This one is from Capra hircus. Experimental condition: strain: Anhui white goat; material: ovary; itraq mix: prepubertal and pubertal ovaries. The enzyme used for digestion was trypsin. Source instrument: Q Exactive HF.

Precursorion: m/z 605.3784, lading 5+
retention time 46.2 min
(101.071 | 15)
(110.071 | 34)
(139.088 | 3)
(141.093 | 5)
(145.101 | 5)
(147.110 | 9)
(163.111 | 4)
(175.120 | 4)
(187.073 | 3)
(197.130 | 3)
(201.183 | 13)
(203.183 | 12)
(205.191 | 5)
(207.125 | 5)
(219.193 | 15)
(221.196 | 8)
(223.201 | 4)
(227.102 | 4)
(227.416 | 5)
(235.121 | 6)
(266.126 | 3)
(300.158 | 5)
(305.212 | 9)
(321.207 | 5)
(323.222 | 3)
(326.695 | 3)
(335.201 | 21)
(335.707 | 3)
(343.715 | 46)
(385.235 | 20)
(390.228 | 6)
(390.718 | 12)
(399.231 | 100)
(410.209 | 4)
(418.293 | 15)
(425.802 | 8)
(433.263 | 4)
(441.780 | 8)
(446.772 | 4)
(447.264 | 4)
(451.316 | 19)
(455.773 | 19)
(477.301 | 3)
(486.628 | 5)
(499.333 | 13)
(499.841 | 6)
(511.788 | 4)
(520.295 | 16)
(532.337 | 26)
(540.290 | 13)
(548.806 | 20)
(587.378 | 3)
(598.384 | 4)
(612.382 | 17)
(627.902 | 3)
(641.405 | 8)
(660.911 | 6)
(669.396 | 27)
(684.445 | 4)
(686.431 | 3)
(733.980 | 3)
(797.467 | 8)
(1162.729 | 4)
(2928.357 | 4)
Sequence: [+304.2054]-LK[+304.2054]FPEPHVVLEELK[+304.2054]K[+304.2054] 99%
Chemical formula: C114[13C]28H236N32[15N]4O34; Calculated monoisotopic mass: 3021.8665 Da; Precursor error: -3.6 ppm; Intensity explained: 20%; Backbone bonds with an ion: 10 of 14; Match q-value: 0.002; Protein match: Selenoprotein H (A0A452E384); Position in protein: 95-109; Protein's organism: Capra hircus
Fragment annotation: 110.071 [H immonium], 305.212 [tag ion], 418.293 [b1], 425.802 [b2^2+], 451.316 [y1], 486.628 [b7^3+], 499.333 [b3^2+], 612.382 [b5^2+], 627.902 [y5^2+], 660.911 [b6^2+], 684.445 [y6^2+], 733.980 [y7^2+]